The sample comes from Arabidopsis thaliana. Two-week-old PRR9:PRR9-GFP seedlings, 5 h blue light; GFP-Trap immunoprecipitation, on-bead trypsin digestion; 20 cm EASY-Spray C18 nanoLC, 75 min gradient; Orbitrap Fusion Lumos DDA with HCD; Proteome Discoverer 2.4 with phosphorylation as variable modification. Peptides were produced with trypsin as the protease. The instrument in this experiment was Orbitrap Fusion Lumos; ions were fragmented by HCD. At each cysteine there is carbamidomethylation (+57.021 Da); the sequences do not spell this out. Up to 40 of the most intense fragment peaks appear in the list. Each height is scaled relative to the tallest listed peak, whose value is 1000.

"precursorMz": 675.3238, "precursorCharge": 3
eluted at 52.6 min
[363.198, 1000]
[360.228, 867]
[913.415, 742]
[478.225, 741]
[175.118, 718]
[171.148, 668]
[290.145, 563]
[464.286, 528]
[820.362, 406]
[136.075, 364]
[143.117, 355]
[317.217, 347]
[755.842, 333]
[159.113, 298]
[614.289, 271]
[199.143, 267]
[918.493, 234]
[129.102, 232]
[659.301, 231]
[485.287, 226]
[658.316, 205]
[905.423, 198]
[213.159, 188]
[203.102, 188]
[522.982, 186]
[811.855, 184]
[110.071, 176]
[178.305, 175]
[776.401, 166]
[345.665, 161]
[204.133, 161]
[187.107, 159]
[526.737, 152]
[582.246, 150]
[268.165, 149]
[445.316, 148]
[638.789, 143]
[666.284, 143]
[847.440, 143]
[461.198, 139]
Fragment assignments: 136.075: Y immonium, 171.148: a2, 175.118: y1, 199.143: b2, 268.165: b3-H2O, 290.145: y2, 345.665: y5++, 582.246: y9++, 638.789: y10++, 755.842: y12++, 811.855: y13-NH3++, 820.362: y13++, 913.415: y15++
Proposed peptides:
  VVSVEYALKDDDERDDR	almost certain
Molecular formula: C84H134N24O34
Calculated mass: 2022.9494 Da
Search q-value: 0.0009
Order not fixed by the main ion series: S3-V4, Y6-A7, K9-D12, E13-D15